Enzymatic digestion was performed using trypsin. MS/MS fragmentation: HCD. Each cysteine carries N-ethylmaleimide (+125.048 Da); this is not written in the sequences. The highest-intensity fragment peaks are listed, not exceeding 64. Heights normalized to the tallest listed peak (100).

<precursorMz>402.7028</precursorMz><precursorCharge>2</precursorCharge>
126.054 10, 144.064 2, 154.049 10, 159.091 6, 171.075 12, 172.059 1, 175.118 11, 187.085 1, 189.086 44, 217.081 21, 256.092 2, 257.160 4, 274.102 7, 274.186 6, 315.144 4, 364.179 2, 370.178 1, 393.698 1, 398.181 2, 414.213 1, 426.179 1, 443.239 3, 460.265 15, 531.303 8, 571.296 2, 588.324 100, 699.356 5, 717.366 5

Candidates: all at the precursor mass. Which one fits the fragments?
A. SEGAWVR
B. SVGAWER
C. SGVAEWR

Which one? A, SEGAWVR.

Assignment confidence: 0.99
Peak labels:
mz,ion
588.32,y5
189.09,a2
217.08,b2
460.27,y3
175.12,y1
531.30,y4
274.10,b3
274.19,y2
159.09,immonium W
699.36,y6-H2O
717.37,y6
315.14,int GAW
257.16,y2-NH3
443.24,y3-NH3
256.09,b3-H2O
571.30,y5-NH3
393.70,prec-H2O(2+)
414.21,int GAWV